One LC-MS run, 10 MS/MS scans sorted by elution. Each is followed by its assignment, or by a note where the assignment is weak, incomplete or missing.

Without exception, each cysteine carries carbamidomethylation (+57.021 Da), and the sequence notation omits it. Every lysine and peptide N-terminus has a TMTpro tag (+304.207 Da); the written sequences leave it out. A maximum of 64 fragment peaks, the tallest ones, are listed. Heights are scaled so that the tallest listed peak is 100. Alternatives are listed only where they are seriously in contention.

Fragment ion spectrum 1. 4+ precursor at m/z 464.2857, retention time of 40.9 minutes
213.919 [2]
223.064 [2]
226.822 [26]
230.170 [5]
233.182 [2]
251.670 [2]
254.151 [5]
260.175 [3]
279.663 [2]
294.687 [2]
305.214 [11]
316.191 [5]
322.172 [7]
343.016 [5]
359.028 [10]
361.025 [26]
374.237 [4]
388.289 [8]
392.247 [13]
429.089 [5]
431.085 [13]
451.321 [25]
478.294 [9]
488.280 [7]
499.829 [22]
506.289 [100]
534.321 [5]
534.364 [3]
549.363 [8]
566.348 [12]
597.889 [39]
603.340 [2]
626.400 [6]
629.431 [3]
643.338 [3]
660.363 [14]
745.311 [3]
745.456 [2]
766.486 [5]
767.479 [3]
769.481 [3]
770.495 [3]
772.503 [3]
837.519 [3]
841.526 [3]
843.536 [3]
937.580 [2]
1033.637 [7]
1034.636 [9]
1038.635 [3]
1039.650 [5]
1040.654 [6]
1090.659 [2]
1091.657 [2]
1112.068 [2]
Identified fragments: 451.321 = y(1) +K | 566.348 = y(2) +D | 499.829 = y(3)^2+ +K | 549.363 = y(4)^2+ +V | 597.889 = y(5)^2+ +P | 626.400 = y(6)^2+ +G | 392.247 = b(1) +S | 506.289 = b(2) +N | 603.340 = b(3) +P | 660.363 = b(4) +G | 488.280 = b(2)-H2O | 643.338 = b(4)-NH3 | 478.294 = a(2) | 254.151 = GPV internal | 629.431 = PVK internal | 305.214 = whole tag
Possible sequences:
* SNPGPVKDK (0.99)
Modifications: only the fixed ones

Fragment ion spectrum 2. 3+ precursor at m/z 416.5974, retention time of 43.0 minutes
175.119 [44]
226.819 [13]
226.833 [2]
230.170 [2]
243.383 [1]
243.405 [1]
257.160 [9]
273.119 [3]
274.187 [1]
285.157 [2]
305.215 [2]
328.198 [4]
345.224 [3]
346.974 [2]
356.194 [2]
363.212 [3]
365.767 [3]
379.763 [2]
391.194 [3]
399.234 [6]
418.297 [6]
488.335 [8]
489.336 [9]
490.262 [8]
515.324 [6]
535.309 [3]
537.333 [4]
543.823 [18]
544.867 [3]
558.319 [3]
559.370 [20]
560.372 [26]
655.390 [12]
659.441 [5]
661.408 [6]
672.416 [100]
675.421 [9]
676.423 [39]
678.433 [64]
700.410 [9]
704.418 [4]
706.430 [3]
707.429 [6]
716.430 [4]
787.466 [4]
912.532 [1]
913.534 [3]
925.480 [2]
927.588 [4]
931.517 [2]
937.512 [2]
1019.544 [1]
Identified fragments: 175.119 = y(1) +R | 391.194 = y(3) +TD | 490.262 = y(4) +V | 716.430 = y(6) +LI | 787.466 = y(7) +A | 379.763 = b(4)^2+ | 537.333 = b(7)^2+ +VTD | 273.119 = y(2)-NH3 | 515.324 = b(2)-NH3 | 305.215 = whole tag
Possible sequences:
* RALIVTDR (0.75)

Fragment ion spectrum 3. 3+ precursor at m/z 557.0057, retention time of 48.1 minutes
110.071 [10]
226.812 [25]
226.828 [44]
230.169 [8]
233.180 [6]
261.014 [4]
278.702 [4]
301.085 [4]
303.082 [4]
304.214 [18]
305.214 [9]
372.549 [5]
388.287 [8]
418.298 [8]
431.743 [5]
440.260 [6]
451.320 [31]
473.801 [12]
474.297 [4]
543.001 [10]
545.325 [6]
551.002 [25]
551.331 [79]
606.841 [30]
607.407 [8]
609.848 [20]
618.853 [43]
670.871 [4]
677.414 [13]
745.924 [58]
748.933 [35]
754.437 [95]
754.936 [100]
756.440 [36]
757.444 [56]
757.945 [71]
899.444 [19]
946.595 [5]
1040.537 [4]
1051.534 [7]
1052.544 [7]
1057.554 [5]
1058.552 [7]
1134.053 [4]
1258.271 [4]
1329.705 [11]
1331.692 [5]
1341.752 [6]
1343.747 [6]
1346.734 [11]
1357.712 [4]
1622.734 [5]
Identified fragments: 451.320 = y(1) +K | 677.414 = y(3) +PE | 946.595 = y(5) +RL | 473.801 = y(5)^2+ | 440.260 = b(4)^2+ | 545.325 = b(6)^2+ +LP | 609.848 = b(7)^2+ +E | 431.743 = b(4)-NH3^2+ | 551.002 = precursor-H2O^3+ | 551.331 = precursor-NH3^3+ | 305.214 = whole tag
Possible sequences:
* FRDRLPEK (0.70)

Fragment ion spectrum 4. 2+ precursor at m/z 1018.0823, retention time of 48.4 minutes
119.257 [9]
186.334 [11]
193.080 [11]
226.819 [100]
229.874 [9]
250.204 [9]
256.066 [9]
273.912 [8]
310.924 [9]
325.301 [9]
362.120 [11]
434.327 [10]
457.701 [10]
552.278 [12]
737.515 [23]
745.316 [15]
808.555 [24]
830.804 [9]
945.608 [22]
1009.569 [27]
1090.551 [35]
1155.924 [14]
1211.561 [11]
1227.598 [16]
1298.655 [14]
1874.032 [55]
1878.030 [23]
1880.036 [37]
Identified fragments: 552.278 = y(4) | 1090.551 = y(9) | 1227.598 = y(10) +H | 1298.655 = y(11) +A | 737.515 = b(1) +K | 808.555 = b(2) +A | 945.608 = b(3) +H | 1009.569 = precursor-NH3^2+
Possible sequences:
* KAHPQLAEEFTR (0.90)
Modifications: only the fixed ones

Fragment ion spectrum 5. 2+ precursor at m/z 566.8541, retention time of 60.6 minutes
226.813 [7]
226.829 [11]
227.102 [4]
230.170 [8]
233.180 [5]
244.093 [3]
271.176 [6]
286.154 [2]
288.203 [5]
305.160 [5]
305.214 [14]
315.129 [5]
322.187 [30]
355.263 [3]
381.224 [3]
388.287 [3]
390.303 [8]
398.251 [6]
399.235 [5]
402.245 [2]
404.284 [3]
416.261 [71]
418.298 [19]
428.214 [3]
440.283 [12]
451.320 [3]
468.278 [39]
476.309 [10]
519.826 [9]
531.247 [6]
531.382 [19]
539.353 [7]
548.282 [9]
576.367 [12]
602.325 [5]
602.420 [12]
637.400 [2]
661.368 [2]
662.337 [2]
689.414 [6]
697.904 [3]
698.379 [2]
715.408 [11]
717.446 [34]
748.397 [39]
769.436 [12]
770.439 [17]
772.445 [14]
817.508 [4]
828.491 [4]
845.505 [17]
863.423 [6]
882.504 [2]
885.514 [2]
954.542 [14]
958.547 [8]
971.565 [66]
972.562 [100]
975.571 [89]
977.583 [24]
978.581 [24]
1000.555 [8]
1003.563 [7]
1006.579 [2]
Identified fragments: 288.203 = y(2) +LR | 416.261 = y(3) +Q | 602.325 = y(5) +AD | 715.408 = y(6) +I | 418.298 = b(1) +L | 531.382 = b(2) +I | 602.420 = b(3) +A | 717.446 = b(4) +D | 845.505 = b(5) +Q | 271.176 = y(2)-NH3 | 398.251 = y(3)-H2O | 399.235 = y(3)-NH3 | 698.379 = y(6)-NH3 | 390.303 = a(1) | 817.508 = a(5) | 315.129 = ADQ internal | 428.214 = IADQ internal | 305.214 = whole tag
Possible sequences:
* LIADQLR (0.45)
Another precursor seems to contribute: KVDSLPEFR, 3+, precursor 567.01. Ions: 322.187 = y(2) | 548.282 = y(4) | 661.368 = y(5) | 748.397 = y(6) | 863.423 = y(7)

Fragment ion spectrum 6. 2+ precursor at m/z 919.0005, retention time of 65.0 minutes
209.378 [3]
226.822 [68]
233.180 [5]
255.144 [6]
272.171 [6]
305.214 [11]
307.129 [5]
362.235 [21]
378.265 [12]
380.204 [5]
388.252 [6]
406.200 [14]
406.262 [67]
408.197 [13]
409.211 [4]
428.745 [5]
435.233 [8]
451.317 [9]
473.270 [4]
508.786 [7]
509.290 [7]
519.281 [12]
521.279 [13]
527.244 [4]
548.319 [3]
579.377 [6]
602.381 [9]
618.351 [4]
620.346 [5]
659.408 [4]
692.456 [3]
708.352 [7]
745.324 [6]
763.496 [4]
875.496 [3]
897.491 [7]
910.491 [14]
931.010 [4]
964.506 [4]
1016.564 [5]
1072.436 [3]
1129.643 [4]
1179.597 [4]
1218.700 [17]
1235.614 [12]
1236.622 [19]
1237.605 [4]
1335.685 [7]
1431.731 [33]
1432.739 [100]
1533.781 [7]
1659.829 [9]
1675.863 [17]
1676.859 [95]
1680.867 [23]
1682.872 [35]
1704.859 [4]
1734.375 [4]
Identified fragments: 272.171 = y(2) +PR | 435.233 = y(3) +Y | 548.319 = y(4) +I | 708.352 = y(5) +C | 1235.614 = y(11) | 1431.731 = y(13) +PV | 406.262 = b(1) +T | 602.381 = b(3) +PV | 659.408 = b(4) +G | 1016.564 = b(8) | 1129.643 = b(9) +I | 255.144 = y(2)-NH3 | 378.265 = a(1) | 910.491 = precursor-NH3^2+ | 305.214 = whole tag
Possible sequences:
* TPVGNTAAICIYPR (0.99)
Modifications: only the fixed ones

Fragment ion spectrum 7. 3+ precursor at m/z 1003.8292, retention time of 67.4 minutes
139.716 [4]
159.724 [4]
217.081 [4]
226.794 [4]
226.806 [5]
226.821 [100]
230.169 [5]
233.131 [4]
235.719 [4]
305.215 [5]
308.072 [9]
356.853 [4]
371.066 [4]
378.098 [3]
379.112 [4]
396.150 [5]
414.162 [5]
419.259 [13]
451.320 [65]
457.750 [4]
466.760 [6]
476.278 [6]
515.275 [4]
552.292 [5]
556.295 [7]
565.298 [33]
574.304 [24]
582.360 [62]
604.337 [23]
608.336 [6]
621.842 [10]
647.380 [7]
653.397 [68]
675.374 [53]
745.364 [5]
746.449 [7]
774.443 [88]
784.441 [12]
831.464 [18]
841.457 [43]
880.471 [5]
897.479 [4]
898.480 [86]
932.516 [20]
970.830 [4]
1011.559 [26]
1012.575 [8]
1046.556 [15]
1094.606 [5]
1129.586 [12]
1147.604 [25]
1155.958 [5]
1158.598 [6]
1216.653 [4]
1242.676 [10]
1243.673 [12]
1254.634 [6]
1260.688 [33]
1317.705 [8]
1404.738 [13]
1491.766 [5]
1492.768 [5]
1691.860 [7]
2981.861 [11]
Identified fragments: 451.320 = y(1) +K | 582.360 = y(2) +M | 653.397 = y(3) +A | 784.441 = y(4) +M | 841.457 = y(5) +G | 898.480 = y(6) +G | 1011.559 = y(7) +L | 1158.598 = y(8) +M[Oxidation] | 419.259 = b(1) +N | 476.278 = b(2) +G | 604.337 = b(3) +Q | 675.374 = b(4) +A | 774.443 = b(5) +V | 831.464 = b(6) +G | 932.516 = b(7) +T | 1046.556 = b(8) +N | 1147.604 = b(9) +T | 1260.688 = b(10) +I | 1317.705 = b(11) +G | 1404.738 = b(12) +S | 1491.766 = b(13) +S | 1691.860 = b(15) +EA | 1094.606 = y(8)-CH4SO | 1254.634 = y(9)-CH4SO | 1129.586 = b(9)-H2O | 1242.676 = b(10)-H2O | 1243.673 = b(10)-NH3 | 647.380 = a(4) | 746.449 = a(5) | 217.081 = SE internal | 308.072 = CM[Oxidation] internal | 379.112 = ACM[Oxidation] internal | 305.215 = whole tag | 1492.768 = b(13) M+1
Possible sequences:
* NGQAVGTNTIGSSEACM[Oxidation]LGGMAMK (0.99)
Modifications: oxidation on M17

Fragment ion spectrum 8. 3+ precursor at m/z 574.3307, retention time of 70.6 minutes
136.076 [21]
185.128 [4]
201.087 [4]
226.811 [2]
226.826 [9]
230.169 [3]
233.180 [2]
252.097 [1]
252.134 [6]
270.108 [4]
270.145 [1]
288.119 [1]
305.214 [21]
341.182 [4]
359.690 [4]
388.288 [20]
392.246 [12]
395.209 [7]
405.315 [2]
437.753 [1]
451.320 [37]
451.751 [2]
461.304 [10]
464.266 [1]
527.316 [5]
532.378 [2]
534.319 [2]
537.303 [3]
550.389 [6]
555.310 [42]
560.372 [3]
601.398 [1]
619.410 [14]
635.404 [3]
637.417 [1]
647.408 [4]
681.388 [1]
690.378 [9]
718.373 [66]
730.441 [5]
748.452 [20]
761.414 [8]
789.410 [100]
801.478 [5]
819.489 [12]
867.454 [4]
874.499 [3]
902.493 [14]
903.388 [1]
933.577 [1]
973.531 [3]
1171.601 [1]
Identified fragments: no ion series assigned
Possible sequences: no confident match

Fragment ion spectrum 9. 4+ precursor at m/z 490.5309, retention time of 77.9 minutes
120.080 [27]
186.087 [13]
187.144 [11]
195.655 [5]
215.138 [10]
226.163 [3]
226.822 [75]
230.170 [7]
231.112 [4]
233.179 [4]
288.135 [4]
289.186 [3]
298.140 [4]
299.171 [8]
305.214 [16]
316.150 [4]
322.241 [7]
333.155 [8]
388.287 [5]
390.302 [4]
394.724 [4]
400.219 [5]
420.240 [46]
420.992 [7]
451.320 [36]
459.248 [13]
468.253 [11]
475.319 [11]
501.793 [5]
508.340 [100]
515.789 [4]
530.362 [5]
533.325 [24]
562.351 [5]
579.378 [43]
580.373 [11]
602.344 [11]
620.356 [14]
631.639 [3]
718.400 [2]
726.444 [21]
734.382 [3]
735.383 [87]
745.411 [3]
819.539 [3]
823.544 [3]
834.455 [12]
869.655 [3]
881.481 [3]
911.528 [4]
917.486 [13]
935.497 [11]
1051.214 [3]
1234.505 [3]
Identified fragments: 451.320 = y(1) +K | 226.163 = y(1)^2+ | 508.340 = y(2) +G | 579.378 = y(3) +A | 726.444 = y(4) +F | 911.528 = y(6) +GQ | 420.240 = b(1) +D | 533.325 = b(2) +L | 620.356 = b(3) +S | 735.383 = b(4) +D | 834.455 = b(5) +V | 935.497 = b(6) +T | 562.351 = y(3)-NH3 | 602.344 = b(3)-H2O | 917.486 = b(6)-H2O | 186.087 = GQ internal | 187.144 = TL-CO internal | 215.138 = TL internal | 298.140 = LSD-H2O internal | 299.171 = LGQ internal | 316.150 = LSD internal | 333.155 = GQF internal | 400.219 = TLGQ internal | 120.080 = imm F | 305.214 = whole tag
Possible sequences:
* DLSDVTLGQFAGK (0.99)
Modifications: only the fixed ones

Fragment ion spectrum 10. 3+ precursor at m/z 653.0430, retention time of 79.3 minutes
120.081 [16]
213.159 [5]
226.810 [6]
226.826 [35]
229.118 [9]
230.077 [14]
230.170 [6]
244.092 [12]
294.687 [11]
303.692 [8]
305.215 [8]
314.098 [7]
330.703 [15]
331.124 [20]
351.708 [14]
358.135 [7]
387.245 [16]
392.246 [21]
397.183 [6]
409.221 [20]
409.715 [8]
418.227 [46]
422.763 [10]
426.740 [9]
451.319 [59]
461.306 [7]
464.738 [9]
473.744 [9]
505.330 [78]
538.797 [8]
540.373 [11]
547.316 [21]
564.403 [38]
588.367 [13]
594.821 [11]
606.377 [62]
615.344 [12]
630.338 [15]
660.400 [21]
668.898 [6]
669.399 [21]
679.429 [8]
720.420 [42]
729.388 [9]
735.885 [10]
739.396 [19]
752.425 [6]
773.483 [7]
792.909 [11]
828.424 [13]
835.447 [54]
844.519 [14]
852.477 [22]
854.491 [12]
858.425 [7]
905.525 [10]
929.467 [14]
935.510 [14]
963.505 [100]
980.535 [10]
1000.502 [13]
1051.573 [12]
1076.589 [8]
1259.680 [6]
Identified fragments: 615.344 = y(5) | 729.388 = y(6) +N | 858.425 = y(7) +E | 929.467 = y(8) +A | 1000.502 = y(9) +A | 547.316 = b(2) +NQ | 660.400 = b(3) +L | 773.483 = b(4) +L | 844.519 = b(5) +A | 305.215 = whole tag
Possible sequences:
* NQLLALAAENPELTR (0.90)
Modifications: only the fixed ones

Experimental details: The sample was digested using trypsin. Instrument: Orbitrap Fusion Lumos.